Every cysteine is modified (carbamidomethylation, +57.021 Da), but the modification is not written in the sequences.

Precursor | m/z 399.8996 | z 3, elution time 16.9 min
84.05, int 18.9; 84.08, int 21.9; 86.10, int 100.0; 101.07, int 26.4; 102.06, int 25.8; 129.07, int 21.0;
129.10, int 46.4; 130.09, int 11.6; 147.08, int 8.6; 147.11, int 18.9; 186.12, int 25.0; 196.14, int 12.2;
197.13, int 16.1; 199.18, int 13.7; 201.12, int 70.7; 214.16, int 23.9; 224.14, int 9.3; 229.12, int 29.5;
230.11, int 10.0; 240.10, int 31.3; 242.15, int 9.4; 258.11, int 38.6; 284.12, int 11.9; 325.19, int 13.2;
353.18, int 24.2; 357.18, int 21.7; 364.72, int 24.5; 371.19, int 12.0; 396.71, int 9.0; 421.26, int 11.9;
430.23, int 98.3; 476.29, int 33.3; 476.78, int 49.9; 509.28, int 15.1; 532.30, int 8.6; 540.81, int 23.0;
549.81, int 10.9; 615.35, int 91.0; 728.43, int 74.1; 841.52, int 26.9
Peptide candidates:
* VEQIIGKPGEK, 0.99
PTMs: none | Formula: C53H92N14O17 | Explained intensity: 89% | Bond coverage: 7 of 10 | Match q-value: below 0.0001 | Protein: Isoleucine--tRNA ligase (ileS, Q7N8X2) | Position in protein: 106-116 | Protein's organism: Photorhabdus laumondii | Neutral mass: 1196.677 Da | Order not shown by the fragments: G6-K7, P8-E10
Identified fragments:
m/z 147.11: y1
m/z 430.23: y4
m/z 615.35: y6
m/z 728.43: y7
m/z 364.72: y7^2
m/z 841.52: y8
m/z 421.26: y8^2
m/z 549.81: y10^2
m/z 229.12: b2
m/z 357.18: b3
m/z 129.10: y1-H2O
m/z 130.09: y1-NH3
m/z 476.29: y9-H2O^2
m/z 476.78: y9-NH3^2
m/z 540.81: y10-H2O^2
m/z 201.12: a2
m/z 186.12: GK internal
m/z 214.16: QI-CO internal
m/z 230.11: EQ-CO internal
m/z 240.10: EQ-H2O internal
m/z 242.15: QI internal
m/z 258.11: EQ internal
m/z 284.12: PGE internal
m/z 353.18: EQI-H2O internal
m/z 371.19: EQI internal
m/z 84.05: E-H2O immonium
m/z 84.08: K-NH3 immonium
m/z 86.10: L/I immonium
m/z 101.07: Q immonium
m/z 102.06: E immonium

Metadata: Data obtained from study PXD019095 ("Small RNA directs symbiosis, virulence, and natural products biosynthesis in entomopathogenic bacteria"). Sample from Photorhabdus laumondii. Protease used: trypsin. Instrument used: Q Exactive.